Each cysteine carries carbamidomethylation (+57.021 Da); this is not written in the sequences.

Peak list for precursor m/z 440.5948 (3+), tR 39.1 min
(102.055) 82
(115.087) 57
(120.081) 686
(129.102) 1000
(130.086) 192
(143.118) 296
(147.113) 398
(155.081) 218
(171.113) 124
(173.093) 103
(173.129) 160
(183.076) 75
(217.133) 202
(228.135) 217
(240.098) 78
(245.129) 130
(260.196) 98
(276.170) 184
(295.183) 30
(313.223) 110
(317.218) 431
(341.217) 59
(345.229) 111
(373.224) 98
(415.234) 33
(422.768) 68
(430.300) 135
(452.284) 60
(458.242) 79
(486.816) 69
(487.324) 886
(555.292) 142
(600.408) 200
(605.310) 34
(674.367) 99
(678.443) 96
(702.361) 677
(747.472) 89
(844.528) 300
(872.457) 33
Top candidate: EAFKPFLGIGLK (confidence 0.99)
Modified residues: none
Molecular formula: C65H102N14O15
Calculated mass: 1318.7649 Da
Error: -1.8 ppm
Share of listed intensity explained: 87%
Backbone bonds with an ion: 9 of 11
Order not shown by the fragments: E1-F3
Peak annotations: a1 = 102.055, imm F = 120.081, y1-H2O = 129.102, y1-NH3 = 130.086, internal LG-CO = 143.118, y1 = 147.113, internal LG = 171.113, a2 = 173.093, b2-H2O = 183.076, internal PF-CO = 217.133, internal GIG = 228.135, internal PF = 245.129, y2 = 260.196, internal FK = 276.170, y3 = 317.218, internal LGIG = 341.217, internal FKP = 373.224, internal PFLG = 415.234, y8^2+ = 422.768, y4 = 430.300, b4-H2O = 458.242, y9^2+ = 486.816, y5 = 487.324, b5-H2O = 555.292, y6 = 600.408, b6-H2O = 702.361, y7 = 747.472, y8 = 844.528

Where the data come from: The analysed material came from Homo sapiens. Sample conditions: run type: fraction series; strain: Hep3B; material: cells; health: hepatocellular carcinoma; method: Q Exactive, data-dependent LC-MS/MS; fraction: fraction 18. MS2 fragmentation method: HCD.